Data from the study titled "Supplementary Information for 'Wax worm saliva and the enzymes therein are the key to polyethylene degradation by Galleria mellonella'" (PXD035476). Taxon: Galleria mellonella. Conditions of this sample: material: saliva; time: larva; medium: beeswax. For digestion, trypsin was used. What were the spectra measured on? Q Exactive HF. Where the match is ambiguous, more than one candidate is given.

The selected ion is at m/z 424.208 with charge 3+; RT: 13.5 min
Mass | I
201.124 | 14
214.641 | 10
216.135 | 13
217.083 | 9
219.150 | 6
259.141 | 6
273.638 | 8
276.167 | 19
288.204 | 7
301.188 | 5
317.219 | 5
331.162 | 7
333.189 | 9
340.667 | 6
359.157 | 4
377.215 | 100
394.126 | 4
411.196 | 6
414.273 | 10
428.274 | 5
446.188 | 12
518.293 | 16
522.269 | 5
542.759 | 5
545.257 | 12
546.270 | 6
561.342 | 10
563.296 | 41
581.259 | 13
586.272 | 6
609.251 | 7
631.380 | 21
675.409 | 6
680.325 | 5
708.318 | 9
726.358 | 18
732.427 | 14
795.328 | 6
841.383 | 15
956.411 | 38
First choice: VSKDDYWTTR
Conf.: near certain
Chemical formula: C56H83N15O19; Calculated mass: 1269.5990 Da; Explained intensity: 63%; Cleavages seen: 8 of 9; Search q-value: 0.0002; Protein: Spermine oxidase-like isoform X1 (LOC113510349, A0ABM3MB18); Protein's organism: Galleria mellonella; Observed mass: 1269.602 Da; Residues the ladder does not order: T9-R10
Peak assignments: 276.167 y2 | 377.215 y3 | 563.296 y4 | 726.358 y5 | 841.383 y6 | 956.411 y7 | 542.759 y8++ | 586.272 y9++ | 545.257 b5 | 708.318 b6 | 259.141 y2-NH3 | 546.270 y4-NH3 | 273.638 y4-NH3++ | 680.325 a6 | 216.135 int(SK) | 331.162 int(SKD) | 359.157 int(KDD) | 394.126 int(DDY) | 446.188 int(SKDD)